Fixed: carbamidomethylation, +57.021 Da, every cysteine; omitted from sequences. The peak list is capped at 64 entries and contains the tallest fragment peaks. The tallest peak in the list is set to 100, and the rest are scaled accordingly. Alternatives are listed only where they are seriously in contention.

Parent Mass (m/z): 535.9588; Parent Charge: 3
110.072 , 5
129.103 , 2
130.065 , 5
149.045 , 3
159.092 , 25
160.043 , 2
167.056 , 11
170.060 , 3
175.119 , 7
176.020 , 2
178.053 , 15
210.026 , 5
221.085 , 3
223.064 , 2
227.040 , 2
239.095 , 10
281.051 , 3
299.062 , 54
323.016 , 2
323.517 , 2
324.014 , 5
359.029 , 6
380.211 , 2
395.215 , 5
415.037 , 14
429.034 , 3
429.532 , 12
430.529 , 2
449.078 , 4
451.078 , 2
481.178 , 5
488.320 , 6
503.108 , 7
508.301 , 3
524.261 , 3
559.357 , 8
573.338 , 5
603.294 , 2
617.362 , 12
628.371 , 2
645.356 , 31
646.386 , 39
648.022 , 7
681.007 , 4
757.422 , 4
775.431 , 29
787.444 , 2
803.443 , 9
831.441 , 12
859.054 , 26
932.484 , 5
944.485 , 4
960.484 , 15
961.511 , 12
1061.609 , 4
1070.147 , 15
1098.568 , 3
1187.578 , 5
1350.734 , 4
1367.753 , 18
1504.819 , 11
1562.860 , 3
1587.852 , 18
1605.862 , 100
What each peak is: [(175.12, "y1 +R"), (488.32, "y4 +SLL"), (559.36, "y5 +A"), (646.39, "y6 +S"), (775.43, "y7 +E"), (961.51, "y8 +W"), (1098.57, "y9 +H"), (1367.75, "y11 +RI"), (1504.82, "y12 +H"), (395.22, "b3 +THR"), (508.30, "b4 +I"), (645.36, "b5 +H"), (831.44, "b6 +W"), (960.48, "b7 +E"), (524.26, "b8 2+ +S"), (603.29, "b10 2+ +AS"), (628.37, "y6-H2O"), (757.42, "y7-H2O"), (944.49, "y8-NH3"), (1350.73, "y11-NH3"), (1187.58, "b10-H2O"), (617.36, "a5"), (803.44, "a6"), (932.48, "a7"), (1605.86, "precursor"), (110.07, "immonium H"), (159.09, "immonium W")]
Putative peptide: THRIHWESASLLR
Match probability: 0.99
Also possible: none
PTMs: none | Matched intensity: 59% | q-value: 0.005 | From protein: Complement C3 (C3, P01024) | Position in protein: 1308-1320 | Protein's organism: Homo sapiens | Measured neutral mass: 1604.855 Da | Order taken from the database: none

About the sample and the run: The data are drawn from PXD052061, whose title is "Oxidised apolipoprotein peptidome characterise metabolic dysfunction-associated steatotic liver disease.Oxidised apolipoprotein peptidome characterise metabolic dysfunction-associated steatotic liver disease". Sample origin: Homo sapiens. Serum extracted with two acetonitrile-based methods (low molecular weight proteomics with trypsin digestion; endogenous peptidomics); untargeted LC-MS/MS on Q Exactive, label free, analysed with PEAKS. Recorded for this sample: material: serum. The experiment did not involve protease digestion of the sample. Measurements were performed with Q Exactive as the instrument.